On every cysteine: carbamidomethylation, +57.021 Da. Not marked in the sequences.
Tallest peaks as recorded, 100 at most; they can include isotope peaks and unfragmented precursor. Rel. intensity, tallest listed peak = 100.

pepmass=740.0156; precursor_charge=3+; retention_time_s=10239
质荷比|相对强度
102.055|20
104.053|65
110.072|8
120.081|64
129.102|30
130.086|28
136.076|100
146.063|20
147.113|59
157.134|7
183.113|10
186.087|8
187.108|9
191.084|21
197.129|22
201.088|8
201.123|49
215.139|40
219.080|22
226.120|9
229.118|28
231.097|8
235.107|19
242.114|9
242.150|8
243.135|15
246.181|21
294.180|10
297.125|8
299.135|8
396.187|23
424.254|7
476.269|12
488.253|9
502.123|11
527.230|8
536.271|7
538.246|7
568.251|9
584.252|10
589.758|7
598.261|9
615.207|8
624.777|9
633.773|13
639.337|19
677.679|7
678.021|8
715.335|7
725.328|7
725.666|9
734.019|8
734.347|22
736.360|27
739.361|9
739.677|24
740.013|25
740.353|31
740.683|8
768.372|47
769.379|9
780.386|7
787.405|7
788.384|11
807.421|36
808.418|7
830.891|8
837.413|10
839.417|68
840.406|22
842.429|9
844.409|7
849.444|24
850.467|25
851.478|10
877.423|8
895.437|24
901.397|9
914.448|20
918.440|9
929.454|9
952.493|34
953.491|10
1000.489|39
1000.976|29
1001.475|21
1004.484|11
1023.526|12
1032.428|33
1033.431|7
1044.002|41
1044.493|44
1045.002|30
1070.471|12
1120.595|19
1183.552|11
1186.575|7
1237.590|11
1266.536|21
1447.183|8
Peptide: MSGN(+0.98)GRELGEYALAEYTEVK, probability 0.99
PTMs: deamidation on N4
Precursor error: -0.4 ppm
Share of listed intensity explained: 56%
Bond coverage: 12 of 19
Species: Homo sapiens
Order not shown by the fragments: G3-N4, G5-E10, T17-E18
Labelled peaks: 102.06 E immonium, 104.05 M immonium, 129.10 y(1)-H2O, 130.09 y(1)-NH3, 136.08 Y immonium, 147.11 y(1), 191.08 a(2), 201.09 internal-AE, 201.12 internal-EV-CO, 215.14 internal-EL-CO, 219.08 b(2), 229.12 internal-EV, 231.10 internal-TE, 235.11 internal-YA, 243.14 internal-EL, 246.18 y(2), 476.27 y(4), 598.26 b(11)^2, 624.78 b(12)-H2O^2, 633.77 b(12)^2, 639.34 y(5), 734.02 prec-H2O^3, 734.35 prec-NH3^3, 740.01 prec^3, 740.35 prec^3 13C, 740.68 prec^3 13C2, 768.37 y(6), 769.38 y(6) 13C, 839.42 y(7), 877.42 y(15)-NH3^2, 914.45 y(16)^2, 952.49 y(8), 953.49 y(8) 13C, 1000.49 y(18)^2, 1023.53 y(9), 1032.43 b(10), 1033.43 b(10) 13C, 1044.00 y(19)^2, 1186.58 y(10), 1266.54 b(12)

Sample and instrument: The sample originates from Homo sapiens. Conditions of this sample: material: colorectal tissue, microdissected cells (FFPE); clinical group: cancer. The protease used was trypsin. Fragmented using HCD.